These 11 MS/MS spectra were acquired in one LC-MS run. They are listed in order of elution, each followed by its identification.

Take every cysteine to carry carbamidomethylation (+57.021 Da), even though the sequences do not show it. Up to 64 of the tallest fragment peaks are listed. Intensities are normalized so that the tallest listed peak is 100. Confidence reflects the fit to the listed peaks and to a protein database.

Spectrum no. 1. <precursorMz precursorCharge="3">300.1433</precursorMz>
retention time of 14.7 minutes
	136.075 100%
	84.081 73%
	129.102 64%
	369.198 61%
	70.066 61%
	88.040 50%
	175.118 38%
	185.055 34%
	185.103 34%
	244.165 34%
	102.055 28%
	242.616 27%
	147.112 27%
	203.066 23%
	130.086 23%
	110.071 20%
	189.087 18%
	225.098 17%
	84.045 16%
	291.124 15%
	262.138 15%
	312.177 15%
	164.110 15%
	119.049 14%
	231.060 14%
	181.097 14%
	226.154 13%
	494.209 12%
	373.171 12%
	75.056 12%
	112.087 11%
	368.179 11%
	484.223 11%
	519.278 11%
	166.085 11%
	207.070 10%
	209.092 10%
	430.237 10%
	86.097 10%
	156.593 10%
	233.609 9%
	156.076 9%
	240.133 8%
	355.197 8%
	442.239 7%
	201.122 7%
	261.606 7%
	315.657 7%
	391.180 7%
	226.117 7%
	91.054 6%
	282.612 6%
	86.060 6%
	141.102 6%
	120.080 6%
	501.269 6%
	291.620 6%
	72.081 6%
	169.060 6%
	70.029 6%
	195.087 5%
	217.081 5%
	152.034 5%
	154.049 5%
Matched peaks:
- immonium E-H2O, 84.045
- immonium K-NH3, 84.081
- immonium D, 88.040
- immonium E, 102.055
- y1-H2O, 129.102
- y1-NH3, 130.086
- immonium Y, 136.075
- y1, 147.112
- y2, 262.138
- y5-H2O++, 315.657
- y6++, 368.179
- y3-H2O, 373.171
- y3, 391.180
- y4-H2O, 501.269
- y4, 519.278
Best candidate: YSEKEDK
Certainty: confident

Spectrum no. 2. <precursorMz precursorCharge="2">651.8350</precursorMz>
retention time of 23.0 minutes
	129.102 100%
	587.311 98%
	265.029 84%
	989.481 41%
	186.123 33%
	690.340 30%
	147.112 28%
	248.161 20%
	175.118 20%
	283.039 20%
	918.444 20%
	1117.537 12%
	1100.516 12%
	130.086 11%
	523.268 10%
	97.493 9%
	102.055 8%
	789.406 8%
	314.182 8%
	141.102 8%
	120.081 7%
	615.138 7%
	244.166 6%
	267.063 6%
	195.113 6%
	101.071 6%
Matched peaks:
- immonium Q, 101.071
- immonium E, 102.055
- y1-H2O, 129.102
- y1-NH3, 130.086
- y1, 147.112
- b2, 186.123
- y2, 248.161
- b3, 314.182
- y6, 690.340
- y7, 789.406
- y8, 918.444
- y9, 989.481
- y10-NH3, 1100.516
- y10, 1117.537
Best candidate: GKQAEVANQETK
Certainty: confident

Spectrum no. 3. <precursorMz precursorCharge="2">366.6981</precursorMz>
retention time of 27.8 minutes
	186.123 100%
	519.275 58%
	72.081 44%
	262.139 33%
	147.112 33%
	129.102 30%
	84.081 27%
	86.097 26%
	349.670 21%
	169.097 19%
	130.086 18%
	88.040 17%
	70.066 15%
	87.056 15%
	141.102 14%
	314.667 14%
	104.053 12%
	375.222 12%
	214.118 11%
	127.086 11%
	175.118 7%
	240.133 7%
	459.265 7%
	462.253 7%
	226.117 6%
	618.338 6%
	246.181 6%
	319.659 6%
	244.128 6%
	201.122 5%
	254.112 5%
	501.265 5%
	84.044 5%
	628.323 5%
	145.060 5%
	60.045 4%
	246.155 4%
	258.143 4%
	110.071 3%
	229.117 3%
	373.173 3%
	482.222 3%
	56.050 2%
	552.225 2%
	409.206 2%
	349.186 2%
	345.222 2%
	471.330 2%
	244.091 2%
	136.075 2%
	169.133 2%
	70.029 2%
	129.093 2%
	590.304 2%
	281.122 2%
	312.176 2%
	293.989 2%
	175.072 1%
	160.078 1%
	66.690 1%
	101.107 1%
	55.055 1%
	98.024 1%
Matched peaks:
- immonium S, 60.045
- immonium V, 72.081
- immonium K-NH3, 84.081
- immonium L/I, 86.097
- a1, 87.056
- immonium D, 88.040
- immonium K, 101.107
- y1-H2O, 129.102
- y1-NH3, 130.086
- internal GS, 145.060
- y1, 147.112
- a2, 186.123
- internal SL, 201.122
- b2, 214.118
- internal LD, 229.117
- internal GSL-H2O, 240.133
- y2-H2O, 244.128
- b3-NH3, 254.112
- internal GSL, 258.143
- y2, 262.139
- internal GSLD, 373.173
- y3, 375.222
- y4, 462.253
- y5-H2O, 501.265
- y5, 519.275
- y6, 618.338
Best candidate: NVGSLDK
Certainty: confident

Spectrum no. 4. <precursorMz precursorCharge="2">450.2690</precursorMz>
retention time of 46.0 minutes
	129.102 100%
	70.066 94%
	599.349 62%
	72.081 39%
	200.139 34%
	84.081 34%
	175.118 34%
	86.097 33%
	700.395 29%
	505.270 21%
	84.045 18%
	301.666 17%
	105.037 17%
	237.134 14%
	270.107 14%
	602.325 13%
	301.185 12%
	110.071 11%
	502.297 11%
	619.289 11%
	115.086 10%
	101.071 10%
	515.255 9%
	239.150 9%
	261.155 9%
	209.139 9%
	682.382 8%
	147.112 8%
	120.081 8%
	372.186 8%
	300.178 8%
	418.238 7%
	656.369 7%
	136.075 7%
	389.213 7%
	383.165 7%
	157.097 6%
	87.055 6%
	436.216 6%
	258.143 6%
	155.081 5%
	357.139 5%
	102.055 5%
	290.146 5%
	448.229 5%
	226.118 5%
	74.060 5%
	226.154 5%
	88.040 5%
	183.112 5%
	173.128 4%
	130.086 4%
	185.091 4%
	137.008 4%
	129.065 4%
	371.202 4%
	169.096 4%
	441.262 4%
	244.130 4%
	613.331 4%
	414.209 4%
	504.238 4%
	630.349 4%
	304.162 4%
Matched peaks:
- immonium P, 70.066
- immonium V, 72.081
- immonium T, 74.060
- immonium K-NH3, 84.081
- immonium L/I, 86.097
- immonium D, 88.040
- y1, 175.118
- b2-NH3, 183.112
- b2, 200.139
- y2, 290.146
- y5++, 300.178
- b3, 301.185
- y3-H2O, 371.202
- y3-NH3, 372.186
- y3, 389.213
- parent-H2O++, 441.262
- y4, 502.297
- y5, 599.349
- y6-H2O, 682.382
- y6, 700.395
Best candidate: AKTPLVDR
Certainty: confident

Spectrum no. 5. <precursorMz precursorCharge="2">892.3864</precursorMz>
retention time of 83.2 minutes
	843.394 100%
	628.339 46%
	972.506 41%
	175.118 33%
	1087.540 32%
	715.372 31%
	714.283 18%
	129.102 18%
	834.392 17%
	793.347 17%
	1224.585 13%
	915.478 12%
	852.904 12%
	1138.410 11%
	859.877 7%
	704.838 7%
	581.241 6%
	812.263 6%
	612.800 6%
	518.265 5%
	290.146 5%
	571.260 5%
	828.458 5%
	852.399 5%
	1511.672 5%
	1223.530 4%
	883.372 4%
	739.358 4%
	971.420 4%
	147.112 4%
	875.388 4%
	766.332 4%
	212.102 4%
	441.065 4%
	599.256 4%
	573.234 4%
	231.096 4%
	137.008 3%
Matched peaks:
- y1, 175.118
- y2, 290.146
- b6-H3PO4, 599.256
- y11++, 612.800
- y5, 628.339
- y13++, 704.838
- b7-H3PO4, 714.283
- y6, 715.372
- y14-H3PO4++, 739.358
- b7, 812.263
- y7, 828.458
- parent-H3PO4++, 843.394
- parent-H2O++, 883.372
- y8, 915.478
- b10-H3PO4, 971.420
- y9, 972.506
- y10, 1087.540
- b11-H2O, 1138.410
- y11, 1224.585
- b15-H3PO4, 1511.672
Best candidate: [-17.0265]-QPS[+79.9663]PSHDGSLSPLQDR
Certainty: probable

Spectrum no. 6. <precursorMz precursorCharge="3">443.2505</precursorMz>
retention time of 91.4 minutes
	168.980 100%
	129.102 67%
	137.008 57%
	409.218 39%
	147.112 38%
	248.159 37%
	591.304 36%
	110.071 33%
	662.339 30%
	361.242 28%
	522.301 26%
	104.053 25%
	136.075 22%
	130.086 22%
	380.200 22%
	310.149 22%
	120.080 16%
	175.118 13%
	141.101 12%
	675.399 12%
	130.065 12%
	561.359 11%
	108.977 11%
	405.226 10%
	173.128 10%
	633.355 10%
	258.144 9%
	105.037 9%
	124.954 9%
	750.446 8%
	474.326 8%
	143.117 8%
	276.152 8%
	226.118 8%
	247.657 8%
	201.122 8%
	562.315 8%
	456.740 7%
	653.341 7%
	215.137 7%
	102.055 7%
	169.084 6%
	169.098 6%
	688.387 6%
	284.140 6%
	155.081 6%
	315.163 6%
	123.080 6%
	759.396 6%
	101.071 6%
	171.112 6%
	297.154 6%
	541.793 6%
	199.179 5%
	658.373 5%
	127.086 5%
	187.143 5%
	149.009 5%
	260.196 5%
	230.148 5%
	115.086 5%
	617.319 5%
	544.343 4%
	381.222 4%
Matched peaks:
- immonium M, 104.053
- immonium H, 110.071
- y1-H2O, 129.102
- y1-NH3, 130.086
- y1, 147.112
- b2-H2O, 155.081
- y2-H2O, 230.148
- y2, 248.159
- internal NSL-H2O, 297.154
- b3, 310.149
- internal NSL, 315.163
- y3, 361.242
- a4, 381.222
- b4, 409.218
- y4, 474.326
- b5, 522.301
- y5, 561.359
- b6, 653.341
- y6-NH3, 658.373
- y6, 675.399
Best candidate: ATHVIMNSLITK
Certainty: confident

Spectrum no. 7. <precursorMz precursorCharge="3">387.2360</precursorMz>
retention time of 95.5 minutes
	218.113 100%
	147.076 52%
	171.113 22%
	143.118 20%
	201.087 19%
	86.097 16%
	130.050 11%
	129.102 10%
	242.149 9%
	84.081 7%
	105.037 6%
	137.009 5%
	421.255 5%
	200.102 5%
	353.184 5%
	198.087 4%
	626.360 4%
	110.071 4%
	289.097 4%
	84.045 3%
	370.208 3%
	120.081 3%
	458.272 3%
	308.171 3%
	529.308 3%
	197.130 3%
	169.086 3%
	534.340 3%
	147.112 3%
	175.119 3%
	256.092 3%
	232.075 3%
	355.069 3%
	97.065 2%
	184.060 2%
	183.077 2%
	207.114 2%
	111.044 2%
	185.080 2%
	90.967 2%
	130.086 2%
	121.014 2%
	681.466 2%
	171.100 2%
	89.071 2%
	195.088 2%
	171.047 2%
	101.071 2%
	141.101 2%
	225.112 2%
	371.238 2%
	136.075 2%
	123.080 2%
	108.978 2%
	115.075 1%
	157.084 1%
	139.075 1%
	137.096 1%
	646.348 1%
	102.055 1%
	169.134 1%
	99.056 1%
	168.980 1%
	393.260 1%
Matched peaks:
- immonium L/I, 86.097
- immonium H, 110.071
- y1, 175.119
- b2, 195.088
- b3, 308.171
- y3, 371.238
- a4, 393.260
- b4, 421.255
- y4, 458.272
- y5, 529.308
- b5, 534.340
- y6, 626.360
Best candidate: HGLLLPASPVR
Certainty: probable

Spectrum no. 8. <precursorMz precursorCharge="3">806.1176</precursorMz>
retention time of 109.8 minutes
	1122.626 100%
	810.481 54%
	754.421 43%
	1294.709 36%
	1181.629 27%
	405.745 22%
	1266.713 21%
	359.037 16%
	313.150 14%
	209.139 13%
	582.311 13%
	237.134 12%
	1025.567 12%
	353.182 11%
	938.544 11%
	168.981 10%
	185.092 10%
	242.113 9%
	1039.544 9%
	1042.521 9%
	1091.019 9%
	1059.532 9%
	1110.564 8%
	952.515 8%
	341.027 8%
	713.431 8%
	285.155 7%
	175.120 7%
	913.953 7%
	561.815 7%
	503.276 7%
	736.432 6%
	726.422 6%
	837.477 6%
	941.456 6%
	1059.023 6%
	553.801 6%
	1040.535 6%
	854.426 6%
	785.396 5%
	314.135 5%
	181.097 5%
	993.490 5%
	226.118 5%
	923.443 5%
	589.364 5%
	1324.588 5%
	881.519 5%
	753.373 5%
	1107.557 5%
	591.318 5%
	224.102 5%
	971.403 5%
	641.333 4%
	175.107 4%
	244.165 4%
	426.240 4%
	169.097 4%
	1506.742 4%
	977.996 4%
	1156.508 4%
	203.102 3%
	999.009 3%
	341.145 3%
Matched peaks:
- internal PA, 169.097
- y1, 175.120
- internal PS, 185.092
- internal PSG-H2O, 224.102
- internal GAP, 226.118
- b2-NH3, 237.134
- internal PSG, 242.113
- internal PSGA, 313.150
- y8++, 405.745
- b9++, 426.240
- b11-H2O++, 503.276
- b12-H2O++, 553.801
- y12++, 561.815
- b13-H2O++, 582.311
- b13++, 591.318
- b7, 641.333
- y7, 713.431
- a8, 726.422
- b8, 754.421
- y8, 810.481
- y9, 881.519
- y10, 938.544
- b10, 952.515
- y11, 1025.567
- y12, 1122.626
- b13, 1181.629
- a14, 1266.713
- b14, 1294.709
Best candidate: RPASTAGLPTATGLPSGAPPGVATIR
Certainty: probable

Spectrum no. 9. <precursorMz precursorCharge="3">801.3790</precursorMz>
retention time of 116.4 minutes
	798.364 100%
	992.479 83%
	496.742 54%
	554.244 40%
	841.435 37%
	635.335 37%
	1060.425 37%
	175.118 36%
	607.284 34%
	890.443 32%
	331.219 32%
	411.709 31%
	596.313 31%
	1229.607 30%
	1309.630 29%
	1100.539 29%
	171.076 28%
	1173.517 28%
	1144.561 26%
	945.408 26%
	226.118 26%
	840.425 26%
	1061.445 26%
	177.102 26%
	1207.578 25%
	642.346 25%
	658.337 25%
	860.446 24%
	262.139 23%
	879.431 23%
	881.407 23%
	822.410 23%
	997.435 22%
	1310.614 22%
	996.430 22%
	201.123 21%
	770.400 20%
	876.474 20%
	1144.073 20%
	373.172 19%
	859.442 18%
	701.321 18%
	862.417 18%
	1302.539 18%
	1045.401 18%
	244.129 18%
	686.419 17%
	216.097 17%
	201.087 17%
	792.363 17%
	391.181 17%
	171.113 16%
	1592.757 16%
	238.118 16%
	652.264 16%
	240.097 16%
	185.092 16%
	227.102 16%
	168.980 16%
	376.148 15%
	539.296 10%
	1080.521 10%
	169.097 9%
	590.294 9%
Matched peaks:
- b2-H2O, 226.118
- b2-NH3, 227.102
- b2, 244.129
- y2, 262.139
- y3-H2O, 373.172
- y3, 391.181
- y4, 554.244
- b6, 642.346
- internal PFYED, 652.264
- y5, 701.321
- b8, 770.400
- y6, 798.364
- b9, 841.435
- y7-CH4SO, 881.407
- y7, 945.408
- y8-CH4SO, 996.430
- y8-CH4SO 13C, 997.435
- y8, 1060.425
- b12, 1100.539
- y9, 1173.517
- b13, 1229.607
- y10, 1302.539
Best candidate: DKIEGVGAATSAELDM[+15.9949]PFYEDK
Certainty: probable

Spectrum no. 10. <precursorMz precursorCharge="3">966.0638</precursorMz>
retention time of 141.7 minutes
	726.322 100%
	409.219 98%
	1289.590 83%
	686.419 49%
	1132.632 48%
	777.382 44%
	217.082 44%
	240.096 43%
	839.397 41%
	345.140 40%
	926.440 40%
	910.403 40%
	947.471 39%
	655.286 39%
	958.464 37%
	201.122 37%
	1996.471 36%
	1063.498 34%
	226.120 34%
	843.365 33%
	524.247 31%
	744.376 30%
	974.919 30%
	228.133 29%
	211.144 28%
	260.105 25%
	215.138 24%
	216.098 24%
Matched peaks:
- internal SI, 201.122
- internal QS, 216.098
- b2, 217.082
- b3, 345.140
- y3, 409.219
- y4, 524.247
- y5, 655.286
- y6, 726.322
- y16-H3PO4++, 910.403
- y8, 926.440
- y17-H3PO4++, 974.919
- y9, 1063.498
- y11, 1289.590
Best candidate: SEQSSMSIEFGQES[+79.9663]PEHSLAMDFSR
Certainty: confident

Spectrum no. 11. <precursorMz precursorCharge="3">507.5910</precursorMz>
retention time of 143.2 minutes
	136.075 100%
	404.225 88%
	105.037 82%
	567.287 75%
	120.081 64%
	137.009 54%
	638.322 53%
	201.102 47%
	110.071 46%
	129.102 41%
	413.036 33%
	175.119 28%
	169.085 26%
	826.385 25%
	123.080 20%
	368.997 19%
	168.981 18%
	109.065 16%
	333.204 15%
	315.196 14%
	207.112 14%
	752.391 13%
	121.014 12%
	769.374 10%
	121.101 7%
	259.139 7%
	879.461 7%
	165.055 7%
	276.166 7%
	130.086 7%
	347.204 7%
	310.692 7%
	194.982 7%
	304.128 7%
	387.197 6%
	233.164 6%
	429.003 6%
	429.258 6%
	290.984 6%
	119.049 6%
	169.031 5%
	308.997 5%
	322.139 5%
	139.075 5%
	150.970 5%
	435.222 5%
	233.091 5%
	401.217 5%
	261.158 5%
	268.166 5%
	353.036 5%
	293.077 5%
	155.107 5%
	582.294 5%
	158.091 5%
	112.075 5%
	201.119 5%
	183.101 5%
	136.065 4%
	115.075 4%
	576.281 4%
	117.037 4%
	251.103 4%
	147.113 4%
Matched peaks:
- immonium F, 120.081
- immonium Y, 136.075
- y1-NH3, 158.091
- y1, 175.119
- b2-H2O, 233.091
- internal LF-CO, 233.164
- b2, 251.103
- y2-NH3, 259.139
- internal LF, 261.158
- y2, 276.166
- b3-H2O, 304.128
- b3, 322.139
- y3, 347.204
- y4-NH3, 387.197
- y4, 404.225
- b4, 435.222
- y5, 567.287
- b5, 582.294
- y6, 638.322
- b7, 752.391
- y7, 769.374
- y8, 826.385
Best candidate: YSALFLGMAYGATR
Certainty: confident

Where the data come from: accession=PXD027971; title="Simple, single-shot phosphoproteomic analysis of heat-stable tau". The study's record names Macaca mulatta and Rattus norvegicus. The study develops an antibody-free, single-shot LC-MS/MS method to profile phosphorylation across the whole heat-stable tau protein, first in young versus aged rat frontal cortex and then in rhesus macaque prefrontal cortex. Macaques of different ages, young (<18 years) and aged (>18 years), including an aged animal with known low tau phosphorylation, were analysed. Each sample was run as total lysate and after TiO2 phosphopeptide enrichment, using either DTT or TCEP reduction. The sample: material: dorsolateral prefrontal cortex; time: 15.5 years of age; age group: young; extract: heat-stable fraction, total lysate (unenriched). Proteins were cut into peptides with trypsin. Instrument | Q Exactive.